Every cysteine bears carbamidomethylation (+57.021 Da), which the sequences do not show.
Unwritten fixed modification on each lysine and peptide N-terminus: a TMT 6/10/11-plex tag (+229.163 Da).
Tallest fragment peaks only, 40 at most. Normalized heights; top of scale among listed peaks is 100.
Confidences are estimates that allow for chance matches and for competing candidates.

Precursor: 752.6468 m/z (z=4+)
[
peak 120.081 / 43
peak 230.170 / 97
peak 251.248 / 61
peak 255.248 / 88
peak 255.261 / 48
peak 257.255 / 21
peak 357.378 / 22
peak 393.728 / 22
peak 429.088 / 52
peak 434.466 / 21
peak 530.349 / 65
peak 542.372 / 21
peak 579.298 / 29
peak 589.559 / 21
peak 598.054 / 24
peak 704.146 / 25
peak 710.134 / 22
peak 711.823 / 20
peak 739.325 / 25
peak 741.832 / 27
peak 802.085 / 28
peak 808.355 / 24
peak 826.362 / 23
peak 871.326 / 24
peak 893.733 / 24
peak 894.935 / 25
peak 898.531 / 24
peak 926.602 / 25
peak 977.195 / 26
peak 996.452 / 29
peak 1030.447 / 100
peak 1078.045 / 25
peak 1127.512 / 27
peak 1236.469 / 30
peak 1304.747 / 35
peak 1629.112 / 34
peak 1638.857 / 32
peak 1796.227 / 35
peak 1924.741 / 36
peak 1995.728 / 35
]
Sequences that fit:
- FSDCSFGLLGNLYACEGKPGK (highly likely)
Modified residues: only the fixed ones
Elemental formula: C126[13C]12H214N29[15N]3O38S2
Share of listed intensity explained: 32%
Backbone bonds with an ion: 6 of 20
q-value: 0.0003
Source protein: Chromosome 11 open reading frame 54 (A0A3Q2CDL4)
Neutral mass: 3006.558 Da
Residues whose order the peaks leave open: F1-D3, F6-G7, L8-Y13, A14-K18, P19-K21
Fragment annotation:
[
peak 120.081 / 43 Imm-F
peak 230.170 / 97 whole tag
peak 251.248 / 61 ?
peak 255.248 / 88 ?
peak 255.261 / 48 ?
peak 257.255 / 21 ?
peak 357.378 / 22 ?
peak 393.728 / 22 ?
peak 429.088 / 52 ?
peak 434.466 / 21 ?
peak 530.349 / 65 y3
peak 542.372 / 21 ?
peak 579.298 / 29 b3
peak 589.559 / 21 ?
peak 598.054 / 24 ?
peak 704.146 / 25 ?
peak 710.134 / 22 ?
peak 711.823 / 20 ?
peak 739.325 / 25 b4
peak 741.832 / 27 ?
peak 802.085 / 28 ?
peak 808.355 / 24 b5-H2O
peak 826.362 / 23 b5
peak 871.326 / 24 ?
peak 893.733 / 24 ?
peak 894.935 / 25 ?
peak 898.531 / 24 ?
peak 926.602 / 25 ?
peak 977.195 / 26 ?
peak 996.452 / 29 ?
peak 1030.447 / 100 b7
peak 1078.045 / 25 ?
peak 1127.512 / 27 ?
peak 1236.469 / 30 ?
peak 1304.747 / 35 y8
peak 1629.112 / 34 ?
peak 1638.857 / 32 ?
peak 1796.227 / 35 ?
peak 1924.741 / 36 ?
peak 1995.728 / 35 ?
]

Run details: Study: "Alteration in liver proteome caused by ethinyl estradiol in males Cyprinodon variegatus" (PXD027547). organism=Cyprinodon variegatus. Sample conditions: run type: fraction series; material: liver; sex: male; TMT mix: 5 ethinyl estradiol 100 ng/L pools and 5 solvent control (DMSO) pools; time: 7 days exposure. Digestion: trypsin. Acquisition instrument: LTQ Orbitrap Elite.